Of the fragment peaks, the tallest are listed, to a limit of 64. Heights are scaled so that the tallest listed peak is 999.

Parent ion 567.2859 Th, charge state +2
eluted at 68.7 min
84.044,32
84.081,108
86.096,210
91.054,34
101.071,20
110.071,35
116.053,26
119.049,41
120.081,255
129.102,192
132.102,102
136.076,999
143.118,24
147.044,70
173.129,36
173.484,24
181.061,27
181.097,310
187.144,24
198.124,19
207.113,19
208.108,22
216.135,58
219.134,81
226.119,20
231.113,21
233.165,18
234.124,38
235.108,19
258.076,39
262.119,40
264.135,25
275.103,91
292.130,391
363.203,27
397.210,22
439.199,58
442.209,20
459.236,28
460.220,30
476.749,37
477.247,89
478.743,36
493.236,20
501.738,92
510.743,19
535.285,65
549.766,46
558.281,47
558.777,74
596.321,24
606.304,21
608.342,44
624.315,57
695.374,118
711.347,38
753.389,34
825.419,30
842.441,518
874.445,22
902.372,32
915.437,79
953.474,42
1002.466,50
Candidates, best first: {"YQFSKNFSL": "99%"}
Calculated mass: 1132.5553 Da
Bonds covered: 5 of 8
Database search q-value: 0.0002
Protein: NADH dehydrogenase [ubiquinone] iron-sulfur protein 2, mitochondrial (NDUFS2, O75306)
Protein's organism: Homo sapiens
Precursor neutral mass: 1132.557 Da
Explained peaks: 84.044 immonium Q-NH3; 84.081 immonium K-NH3; 86.096 immonium L/I; 101.071 immonium Q; 120.081 immonium F; 132.102 y1; 136.076 immonium Y; 198.124 internal SK-H2O; 207.113 internal FS-CO; 216.135 internal SK; 219.134 y2; 234.124 internal NF-CO; 235.108 internal FS; 262.119 internal NF; 264.135 a2; 275.103 b2-NH3; 292.130 b2; 363.203 internal FSK; 439.199 b3; 476.749 y8-H2O 2+; 477.247 internal FSKN; 501.738 b8 2+; 558.281 precursor-H2O 2+; 558.777 precursor-NH3 2+; 608.342 y5; 695.374 y6; 825.419 y7-NH3; 842.441 y7; 915.437 b7; 953.474 y8-NH3; 1002.466 b8

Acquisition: Sample from Homo sapiens. Sample details: run type: fraction series; strain: SK-N-MC expressing HLA-A*02:01; material: cells; health: Ewing sarcoma; treatment: interferon gamma; dose: 100 IU/mL; time: 24 h; extract: HLA class I peptides (bb7.2 immunoprecipitation); fraction: 4. No protease digestion was performed before the peptides were measured. Mass spectrometer: Orbitrap Fusion. Fragmentation method: HCD.